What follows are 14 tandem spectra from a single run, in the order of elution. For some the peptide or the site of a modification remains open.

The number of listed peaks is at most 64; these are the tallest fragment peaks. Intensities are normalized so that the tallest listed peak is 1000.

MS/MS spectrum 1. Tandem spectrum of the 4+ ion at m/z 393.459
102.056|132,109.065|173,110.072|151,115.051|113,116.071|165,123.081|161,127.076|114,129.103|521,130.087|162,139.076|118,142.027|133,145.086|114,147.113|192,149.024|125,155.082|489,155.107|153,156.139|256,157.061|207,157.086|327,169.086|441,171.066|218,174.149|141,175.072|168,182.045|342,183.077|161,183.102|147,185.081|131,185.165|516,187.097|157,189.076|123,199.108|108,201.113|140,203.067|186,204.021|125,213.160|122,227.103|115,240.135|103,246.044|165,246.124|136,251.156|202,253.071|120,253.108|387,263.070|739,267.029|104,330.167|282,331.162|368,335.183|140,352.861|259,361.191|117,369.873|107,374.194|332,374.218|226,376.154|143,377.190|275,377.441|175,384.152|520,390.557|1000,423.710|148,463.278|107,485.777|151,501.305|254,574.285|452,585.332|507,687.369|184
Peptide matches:
1. QASDPEEKGKPGSIK: 60%
2. none of these: 40%
Measured neutral mass: 1569.807 Da
Fragment matches: E immonium = 102.056, y1-H2O = 129.103, y1-NH3 = 130.087, y1 = 147.113, b2-NH3 = 183.077, y5^2 = 251.156, b4-H2O = 384.152, y11^3 = 390.557, y9-H2O^2 = 463.278, y5 = 501.305, y11^2 = 585.332

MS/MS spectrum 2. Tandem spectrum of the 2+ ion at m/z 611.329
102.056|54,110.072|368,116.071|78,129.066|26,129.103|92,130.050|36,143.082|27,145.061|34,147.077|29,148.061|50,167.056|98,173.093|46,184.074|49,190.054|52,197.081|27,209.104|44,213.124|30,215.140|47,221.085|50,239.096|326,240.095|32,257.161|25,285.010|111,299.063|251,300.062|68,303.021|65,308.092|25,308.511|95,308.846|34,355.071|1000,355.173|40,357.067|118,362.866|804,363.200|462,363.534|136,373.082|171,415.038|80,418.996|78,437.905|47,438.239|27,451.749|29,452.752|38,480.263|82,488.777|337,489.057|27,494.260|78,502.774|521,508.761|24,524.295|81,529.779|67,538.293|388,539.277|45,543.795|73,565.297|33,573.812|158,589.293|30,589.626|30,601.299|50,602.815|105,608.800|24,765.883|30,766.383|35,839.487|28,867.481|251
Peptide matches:
1. RLLQANGNHAAG: 90%
Explained intensity: 27% | Protein: Hypocretin neuropeptide precursor (Hcrt, O55241) | Residues: 81-92 | Measured neutral mass: 1220.643 Da
Fragment matches: H immonium = 110.072, y2-H2O = 129.066, y2 = 147.077, y4 = 355.173, b9-NH3^2 = 494.260, b9^2 = 502.774, b10-NH3^2 = 529.779, b10^2 = 538.293, b11-NH3^2 = 565.297, b11^2 = 573.812, precursor-NH3^2 = 602.815, a8 = 839.487, b8 = 867.481

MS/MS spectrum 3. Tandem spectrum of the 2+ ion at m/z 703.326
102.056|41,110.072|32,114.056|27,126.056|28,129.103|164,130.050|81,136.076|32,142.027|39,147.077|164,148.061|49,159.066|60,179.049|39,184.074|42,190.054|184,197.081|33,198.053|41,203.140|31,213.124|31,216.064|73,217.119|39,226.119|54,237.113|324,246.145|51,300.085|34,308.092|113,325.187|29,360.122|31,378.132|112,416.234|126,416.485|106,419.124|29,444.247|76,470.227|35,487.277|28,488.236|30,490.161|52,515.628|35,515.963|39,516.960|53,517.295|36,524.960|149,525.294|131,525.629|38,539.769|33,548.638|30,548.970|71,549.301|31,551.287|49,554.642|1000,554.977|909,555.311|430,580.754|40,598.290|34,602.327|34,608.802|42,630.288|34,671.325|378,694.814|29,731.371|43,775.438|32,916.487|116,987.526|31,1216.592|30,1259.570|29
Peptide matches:
1. [Acetyl]-M[Oxidation]DNAGKEREAVQ: 99%
Explained intensity: 23% | Protein: Beta-soluble NSF attachment protein (Napb, P28663) | Residues: 1-12 | Measured neutral mass: 1404.637 Da
Fragment matches: E immonium = 102.056, y1-NH3 = 130.050, y1 = 147.077, b1 = 190.054, y2 = 246.145, b3 = 419.124, b4 = 490.161, y10^2 = 551.287, b10^2 = 580.754, y5 = 602.327, y11^2 = 608.802, b11^2 = 630.288, precursor-CH4SO^2 = 671.325, precursor-NH3^2 = 694.814, y6 = 731.371, y8 = 916.487, y9 = 987.526, y11 = 1216.592, b11 = 1259.570

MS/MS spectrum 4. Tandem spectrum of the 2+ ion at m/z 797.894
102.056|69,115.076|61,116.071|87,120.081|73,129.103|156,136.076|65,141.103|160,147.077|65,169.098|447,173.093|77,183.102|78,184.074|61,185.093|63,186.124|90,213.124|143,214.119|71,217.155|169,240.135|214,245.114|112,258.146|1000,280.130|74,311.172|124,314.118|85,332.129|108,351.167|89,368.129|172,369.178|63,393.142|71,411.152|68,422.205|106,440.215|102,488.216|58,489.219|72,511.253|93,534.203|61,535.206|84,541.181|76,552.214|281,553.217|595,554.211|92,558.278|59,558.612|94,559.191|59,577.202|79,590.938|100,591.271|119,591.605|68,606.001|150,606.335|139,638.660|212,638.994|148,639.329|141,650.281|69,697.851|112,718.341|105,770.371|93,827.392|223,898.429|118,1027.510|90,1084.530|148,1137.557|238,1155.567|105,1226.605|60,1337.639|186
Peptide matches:
1. EAPAAAGPEAKSDAAPAA: 90%
Explained intensity: 35% | Protein: Brain acid soluble protein 1 (Basp1, Q91XV3) | Residues: 149-166 | Measured neutral mass: 1593.773 Da
Fragment matches: a1 = 102.056, a2 = 173.093, internal AAA = 214.119, y3-H2O = 240.135, y3 = 258.146, b3-H2O = 280.130, y4-H2O = 311.172, b4-H2O = 351.167, b4 = 369.178, b5-H2O = 422.205, b5 = 440.215, b6 = 511.253, y16^2 = 697.851, y11 = 1027.510, y12 = 1084.530, y13-H2O = 1137.557, y13 = 1155.567, y14 = 1226.605, b15 = 1337.639

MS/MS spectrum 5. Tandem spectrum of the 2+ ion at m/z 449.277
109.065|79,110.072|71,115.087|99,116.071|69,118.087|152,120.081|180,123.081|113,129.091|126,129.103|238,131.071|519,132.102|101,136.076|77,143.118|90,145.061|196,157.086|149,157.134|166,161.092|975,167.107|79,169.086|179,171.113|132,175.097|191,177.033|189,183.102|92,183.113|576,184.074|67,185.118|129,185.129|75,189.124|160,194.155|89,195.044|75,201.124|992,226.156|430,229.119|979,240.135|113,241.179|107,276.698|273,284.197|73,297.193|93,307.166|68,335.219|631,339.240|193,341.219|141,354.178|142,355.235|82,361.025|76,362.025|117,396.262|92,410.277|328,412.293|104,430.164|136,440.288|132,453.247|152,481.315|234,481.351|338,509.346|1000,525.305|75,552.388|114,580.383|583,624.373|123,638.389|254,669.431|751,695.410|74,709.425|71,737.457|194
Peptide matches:
1. LDPKIAVAA: 80%
2. none of these: 20%
Measured neutral mass: 896.539 Da
Fragment matches: y2 = 161.092, a2 = 201.124, b2 = 229.119, internal IAV = 284.197, y7^2 = 335.219, internal PKI = 339.240, internal IAVA = 355.235, internal PKIA = 410.277, internal KIAV = 412.293, internal PKIAV = 509.346, internal PKIAVA = 580.383, b6 = 638.389, y7 = 669.431, b7 = 737.457

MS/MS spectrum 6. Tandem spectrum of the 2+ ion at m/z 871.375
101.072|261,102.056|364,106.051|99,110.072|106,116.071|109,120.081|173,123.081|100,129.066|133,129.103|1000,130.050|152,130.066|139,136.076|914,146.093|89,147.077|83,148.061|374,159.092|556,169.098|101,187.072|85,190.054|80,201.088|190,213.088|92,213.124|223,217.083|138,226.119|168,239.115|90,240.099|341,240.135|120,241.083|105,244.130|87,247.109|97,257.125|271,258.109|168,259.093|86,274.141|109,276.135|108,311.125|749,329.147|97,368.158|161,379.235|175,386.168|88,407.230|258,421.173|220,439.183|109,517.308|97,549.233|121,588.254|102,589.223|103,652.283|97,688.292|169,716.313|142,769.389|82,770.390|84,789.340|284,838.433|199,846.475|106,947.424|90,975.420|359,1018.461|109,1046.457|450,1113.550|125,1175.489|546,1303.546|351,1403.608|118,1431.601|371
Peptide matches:
1. SDDDRVTWAEQQYE: 99%
Explained intensity: 56% | Measured neutral mass: 1740.735 Da
Fragment matches: Q immonium = 101.072, E immonium = 102.056, y1-H2O = 130.050, Y immonium = 136.076, y1 = 148.061, W immonium = 159.092, internal AE = 201.088, internal EQ-H2O = 240.099, internal QQ = 257.125, internal EQ = 258.109, y2 = 311.125, internal AEQ = 329.147, b7-H2O^2 = 386.168, y3-H2O = 421.173, y3 = 439.183, y4-H2O = 549.233, b10^2 = 588.254, b5 = 589.223, b11^2 = 652.283, b6 = 688.292, b12^2 = 716.313, b7 = 789.340, a8 = 947.424, b8 = 975.420, a9 = 1018.461, b9 = 1046.457, b10 = 1175.489

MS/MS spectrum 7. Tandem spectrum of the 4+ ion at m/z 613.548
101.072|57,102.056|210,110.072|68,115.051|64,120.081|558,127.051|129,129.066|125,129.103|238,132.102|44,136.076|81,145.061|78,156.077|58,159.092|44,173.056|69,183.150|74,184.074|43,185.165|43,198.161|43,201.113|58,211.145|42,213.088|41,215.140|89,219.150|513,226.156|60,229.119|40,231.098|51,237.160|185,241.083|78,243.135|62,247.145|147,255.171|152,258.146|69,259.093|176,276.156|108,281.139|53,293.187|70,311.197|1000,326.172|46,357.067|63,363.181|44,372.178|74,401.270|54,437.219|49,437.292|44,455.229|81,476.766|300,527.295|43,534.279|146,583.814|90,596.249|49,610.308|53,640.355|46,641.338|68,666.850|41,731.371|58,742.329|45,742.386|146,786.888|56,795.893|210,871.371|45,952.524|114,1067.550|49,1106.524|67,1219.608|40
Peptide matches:
1. GDPKEEEEEELVDPLTTVREH: 90%
Explained intensity: 21% | Protein: Cytochrome b-c1 complex subunit 6, mitochondrial (Uqcrh, P99028) | Residues: 14-34 | Measured neutral mass: 2450.163 Da
Fragment matches: E immonium = 102.056, H immonium = 110.072, a2 = 145.061, y1 = 156.077, b2 = 173.056, y6-NH3^2 = 363.181, y8^2 = 476.766, y9^2 = 534.279, y10^2 = 583.814, y11^2 = 640.355, y5 = 641.338, y6 = 742.386, y8 = 952.524, y9 = 1067.550

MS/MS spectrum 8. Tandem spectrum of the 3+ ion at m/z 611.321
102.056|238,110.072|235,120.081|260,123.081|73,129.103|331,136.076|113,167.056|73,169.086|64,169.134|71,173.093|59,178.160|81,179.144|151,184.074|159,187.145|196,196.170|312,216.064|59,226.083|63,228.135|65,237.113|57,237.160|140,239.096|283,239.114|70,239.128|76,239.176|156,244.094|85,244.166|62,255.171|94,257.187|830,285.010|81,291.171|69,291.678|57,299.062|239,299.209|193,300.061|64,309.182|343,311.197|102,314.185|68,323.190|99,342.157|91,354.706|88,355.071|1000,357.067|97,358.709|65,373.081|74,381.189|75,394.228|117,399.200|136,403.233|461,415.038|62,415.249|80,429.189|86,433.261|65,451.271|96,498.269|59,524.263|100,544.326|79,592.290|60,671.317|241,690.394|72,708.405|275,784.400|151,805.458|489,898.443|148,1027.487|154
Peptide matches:
1. GFHSIELNEPPLVHTAA: 99%
Explained intensity: 36% | Protein: Proteasome subunit beta type-6 (Psmb6, Q60692) | Residues: 97-113 | Measured neutral mass: 1830.941 Da
Fragment matches: E immonium = 102.056, H immonium = 110.072, F immonium = 120.081, b3 = 342.157, y7^2 = 354.706, y4-H2O = 381.189, y8-H2O^2 = 394.228, y4 = 399.200, y8^2 = 403.233, b4 = 429.189, internal LVHT = 451.271, y5 = 498.269, b5-H2O = 524.263, internal PPLVH = 544.326, b6 = 671.317, y7-H2O = 690.394, y7 = 708.405, b7 = 784.400, y8 = 805.458, b8 = 898.443, b9 = 1027.487

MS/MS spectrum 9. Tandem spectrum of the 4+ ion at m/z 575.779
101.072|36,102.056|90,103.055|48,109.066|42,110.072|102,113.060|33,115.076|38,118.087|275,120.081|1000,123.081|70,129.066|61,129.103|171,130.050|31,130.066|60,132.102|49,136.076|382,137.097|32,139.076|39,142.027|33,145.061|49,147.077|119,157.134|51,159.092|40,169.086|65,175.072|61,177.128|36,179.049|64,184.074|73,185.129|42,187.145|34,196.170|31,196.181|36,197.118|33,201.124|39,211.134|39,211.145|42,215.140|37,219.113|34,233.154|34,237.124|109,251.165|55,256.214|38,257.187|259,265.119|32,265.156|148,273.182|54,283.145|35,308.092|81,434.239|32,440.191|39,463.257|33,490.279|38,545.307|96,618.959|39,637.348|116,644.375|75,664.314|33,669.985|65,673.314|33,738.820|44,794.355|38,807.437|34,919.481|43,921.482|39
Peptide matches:
1. SSGAHGEEGSARM[Oxidation]WKALTYFV: 90%
Explained intensity: 53% | Protein: Cytochrome c oxidase subunit 6A1, mitochondrial (Cox6a1, P43024) | Residues: 27-47 | Measured neutral mass: 2299.087 Da
Fragment matches: internal GA-CO = 101.072, E immonium = 102.056, H immonium = 110.072, y1 = 118.087, F immonium = 120.081, internal GA = 129.066, Y immonium = 136.076, internal SG = 145.061, a2 = 147.077, internal AL-CO = 157.134, W immonium = 159.092, b2 = 175.072, internal AL = 185.129, internal LT-CO = 187.145, internal LT = 215.140, internal TY-CO = 237.124, internal TY = 265.119, y2 = 265.156, b5 = 440.191, b15^2 = 794.355

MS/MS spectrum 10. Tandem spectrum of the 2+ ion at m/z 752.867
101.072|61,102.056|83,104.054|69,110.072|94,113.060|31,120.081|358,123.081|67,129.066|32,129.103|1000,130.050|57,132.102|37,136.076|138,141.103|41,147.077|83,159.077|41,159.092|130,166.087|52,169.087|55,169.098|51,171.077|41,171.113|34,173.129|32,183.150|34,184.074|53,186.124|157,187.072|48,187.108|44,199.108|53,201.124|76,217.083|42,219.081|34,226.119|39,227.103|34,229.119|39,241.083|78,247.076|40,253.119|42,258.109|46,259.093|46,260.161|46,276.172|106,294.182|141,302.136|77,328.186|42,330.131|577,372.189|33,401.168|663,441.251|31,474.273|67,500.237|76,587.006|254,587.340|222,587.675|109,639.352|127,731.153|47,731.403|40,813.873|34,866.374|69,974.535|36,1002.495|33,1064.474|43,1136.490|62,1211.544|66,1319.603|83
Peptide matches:
1. GKGEMDTFPTFKF: 99%
Explained intensity: 24% | Protein: ATP synthase peripheral stalk subunit F6, mitochondrial (Atp5pf, P97450) | Residues: 83-95 | Measured neutral mass: 1503.719 Da
Fragment matches: E immonium = 102.056, M immonium = 104.054, F immonium = 120.081, y1 = 166.087, b2-NH3 = 169.098, b2 = 186.124, b3-NH3 = 226.119, y2-H2O = 276.172, y2 = 294.182, b4 = 372.189, y3 = 441.251, internal PTFK = 474.273, y5 = 639.352, b8 = 866.374, y8 = 1002.495, b10 = 1064.474, b11 = 1211.544, y11 = 1319.603

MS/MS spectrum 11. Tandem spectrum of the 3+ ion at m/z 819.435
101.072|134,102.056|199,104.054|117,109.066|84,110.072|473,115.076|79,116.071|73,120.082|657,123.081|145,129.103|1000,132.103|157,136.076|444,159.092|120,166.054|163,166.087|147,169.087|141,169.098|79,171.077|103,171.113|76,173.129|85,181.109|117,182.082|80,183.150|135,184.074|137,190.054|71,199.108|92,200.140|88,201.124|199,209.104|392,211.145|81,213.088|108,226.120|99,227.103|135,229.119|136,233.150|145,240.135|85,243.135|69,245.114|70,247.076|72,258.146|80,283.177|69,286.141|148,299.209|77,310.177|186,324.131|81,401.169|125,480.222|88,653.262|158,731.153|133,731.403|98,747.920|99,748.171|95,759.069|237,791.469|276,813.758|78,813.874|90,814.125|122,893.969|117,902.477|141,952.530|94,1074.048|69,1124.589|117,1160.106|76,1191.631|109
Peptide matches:
1. HADGVFTSDYSRLLGQISAKKY: 90%
Explained intensity: 31% | Protein: VIP peptides (Vip, P32648) | Residues: 81-102 | Measured neutral mass: 2455.283 Da
Fragment matches: Q immonium = 101.072, H immonium = 110.072, F immonium = 120.082, Y immonium = 136.076, a2 = 181.109, y1 = 182.082, b2 = 209.104, y2 = 310.177, b3 = 324.131, b5 = 480.222, precursor-NH3^3 = 813.758, b20^2 = 1074.048, y20^2 = 1124.589, y21^2 = 1160.106

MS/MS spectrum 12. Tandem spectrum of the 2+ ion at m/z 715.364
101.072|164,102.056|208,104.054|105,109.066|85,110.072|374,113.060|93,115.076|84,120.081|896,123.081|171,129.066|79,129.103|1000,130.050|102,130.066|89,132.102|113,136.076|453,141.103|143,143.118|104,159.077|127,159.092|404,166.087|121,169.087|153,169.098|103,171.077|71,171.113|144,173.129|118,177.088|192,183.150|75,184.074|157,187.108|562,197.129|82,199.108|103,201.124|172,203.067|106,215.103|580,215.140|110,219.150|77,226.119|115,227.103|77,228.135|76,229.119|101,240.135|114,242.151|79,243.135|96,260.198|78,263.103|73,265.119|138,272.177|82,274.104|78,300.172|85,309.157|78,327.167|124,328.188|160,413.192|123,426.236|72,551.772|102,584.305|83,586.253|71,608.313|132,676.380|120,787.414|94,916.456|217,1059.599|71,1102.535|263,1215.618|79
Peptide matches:
1. DVLWEDFHQKL: 99%
Explained intensity: 43% | Measured neutral mass: 1428.713 Da
Fragment matches: Q immonium = 101.072, E immonium = 102.056, H immonium = 110.072, F immonium = 120.081, y1 = 132.102, W immonium = 159.092, a2 = 187.108, b2 = 215.103, y2 = 260.198, b3 = 328.188, internal FHQ = 413.192, y8^2 = 551.772, y9^2 = 608.313, y6 = 787.414, y7 = 916.456, y8 = 1102.535, y9 = 1215.618

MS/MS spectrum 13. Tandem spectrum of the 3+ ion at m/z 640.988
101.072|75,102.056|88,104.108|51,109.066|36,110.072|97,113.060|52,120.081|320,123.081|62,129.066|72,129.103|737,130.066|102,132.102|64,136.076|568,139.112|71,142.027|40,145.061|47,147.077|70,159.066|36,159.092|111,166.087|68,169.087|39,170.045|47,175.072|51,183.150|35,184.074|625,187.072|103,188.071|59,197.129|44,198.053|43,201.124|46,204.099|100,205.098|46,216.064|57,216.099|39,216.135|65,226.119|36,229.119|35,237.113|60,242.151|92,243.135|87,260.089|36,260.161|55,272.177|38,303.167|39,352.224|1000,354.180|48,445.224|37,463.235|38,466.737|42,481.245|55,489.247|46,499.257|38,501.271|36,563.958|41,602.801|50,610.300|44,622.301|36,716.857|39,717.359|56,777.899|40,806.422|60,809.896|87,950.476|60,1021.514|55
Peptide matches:
1. SSKWLDGFRKWYYNA: 90%
Explained intensity: 26% | Protein: Cytochrome b-c1 complex subunit 7 (Uqcrb, Q9D855) | Residues: 10-24 | Measured neutral mass: 1919.942 Da
Fragment matches: F immonium = 120.081, Y immonium = 136.076, a2 = 147.077, W immonium = 159.092, b2 = 175.072, y2-NH3 = 187.072, y2 = 204.099, b3 = 303.167, b4 = 489.247, y9^2 = 602.801, y11^2 = 716.857, b6 = 717.359, b12^2 = 777.899, y12^2 = 809.896

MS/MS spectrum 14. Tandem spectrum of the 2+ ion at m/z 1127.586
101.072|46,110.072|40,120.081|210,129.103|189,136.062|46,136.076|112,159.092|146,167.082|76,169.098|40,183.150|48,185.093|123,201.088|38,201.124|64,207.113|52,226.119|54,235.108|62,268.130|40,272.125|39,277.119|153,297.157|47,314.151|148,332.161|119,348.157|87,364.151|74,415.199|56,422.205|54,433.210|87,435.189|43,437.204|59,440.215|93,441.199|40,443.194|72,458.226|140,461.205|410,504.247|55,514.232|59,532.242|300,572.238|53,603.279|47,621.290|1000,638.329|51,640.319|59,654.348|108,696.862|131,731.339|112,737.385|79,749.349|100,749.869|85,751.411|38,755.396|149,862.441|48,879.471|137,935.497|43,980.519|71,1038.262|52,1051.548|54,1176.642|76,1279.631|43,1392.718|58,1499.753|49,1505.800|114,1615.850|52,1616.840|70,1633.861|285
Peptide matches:
1. APSTTPVTPAQNNLLQPSFEAA: 90%
Explained intensity: 73% | Protein: Clathrin coat assembly protein AP180 (Snap91, Q61548) | Residues: 677-698 | Measured neutral mass: 2253.157 Da
Fragment matches: Q immonium = 101.072, F immonium = 120.081, internal PS-H2O = 167.082, b2 = 169.098, internal PS = 185.093, internal EA = 201.088, internal VT = 201.124, internal SF-CO = 207.113, internal QP = 226.119, internal SF = 235.108, y3-H2O = 272.125, internal FE = 277.119, internal PAQ = 297.157, internal PSF-H2O = 314.151, internal PSF = 332.161, internal FEA = 348.157, internal SFE = 364.151, internal SFEA = 435.189, y4 = 437.204, b5-H2O = 440.215, b5 = 458.226, internal PSFE = 461.205, internal PSFEA = 532.242, y6-H2O = 603.279, y6 = 621.290, internal PAQNNL = 638.329, b7 = 654.348, y7-H2O = 731.339, b8-H2O = 737.385, y7 = 749.349, b8 = 755.396, y8 = 862.441, b11 = 1051.548, b13 = 1279.631, b14 = 1392.718, y14 = 1499.753, b15 = 1505.800, b16-H2O = 1615.850, b16-NH3 = 1616.840, b16 = 1633.861

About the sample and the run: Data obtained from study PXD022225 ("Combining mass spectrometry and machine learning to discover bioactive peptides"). The biological material was derived from Mus musculus. Sample details: material: brain; strain: C57BL/KS; genotype: Lepr db/+; health: lean control; time: age 15 weeks. The samples were not digested with a protease. Which fragmentation method? HCD.